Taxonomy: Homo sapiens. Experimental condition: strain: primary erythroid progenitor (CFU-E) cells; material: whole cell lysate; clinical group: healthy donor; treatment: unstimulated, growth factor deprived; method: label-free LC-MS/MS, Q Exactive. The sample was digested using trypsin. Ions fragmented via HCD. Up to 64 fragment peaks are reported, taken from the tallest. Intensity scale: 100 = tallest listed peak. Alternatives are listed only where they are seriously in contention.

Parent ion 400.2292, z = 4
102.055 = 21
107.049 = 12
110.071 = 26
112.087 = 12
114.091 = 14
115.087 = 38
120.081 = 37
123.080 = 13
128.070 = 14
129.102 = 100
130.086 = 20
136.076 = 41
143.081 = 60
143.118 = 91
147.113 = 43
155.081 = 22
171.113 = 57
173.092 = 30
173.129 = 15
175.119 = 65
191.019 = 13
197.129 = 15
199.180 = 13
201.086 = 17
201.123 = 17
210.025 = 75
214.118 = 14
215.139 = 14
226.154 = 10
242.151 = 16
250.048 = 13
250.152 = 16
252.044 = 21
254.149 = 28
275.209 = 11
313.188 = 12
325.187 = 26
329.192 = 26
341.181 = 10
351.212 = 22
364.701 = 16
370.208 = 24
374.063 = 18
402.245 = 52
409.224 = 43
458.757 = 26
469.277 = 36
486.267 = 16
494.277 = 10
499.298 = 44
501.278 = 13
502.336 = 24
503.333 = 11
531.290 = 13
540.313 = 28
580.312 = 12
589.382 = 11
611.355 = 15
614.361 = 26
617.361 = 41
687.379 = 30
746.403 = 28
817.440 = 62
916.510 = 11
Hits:
* KSPGVAAAVAEDGGLKK [99%]
Modifications: none | Precursor error: +2.6 ppm | Intensity explained: 38% | Observed mass: 1596.888 Da
Fragment annotation:
102.055,imm(E)
129.102,y1-H2O
130.086,y1-NH3
147.113,y1
214.118,internal-AAA
242.151,internal-VAA
254.149,internal-PGV
275.209,y2
313.188,b3
325.187,internal-PGVA
341.181,internal-SPGV
364.701,y7-H2O^2
370.208,b4
409.224,y8^2
458.757,y9^2
469.277,b5
494.277,y10^2
502.336,y5
540.313,b6
611.355,b7
617.361,y6
746.403,y7
817.440,y8
916.510,y9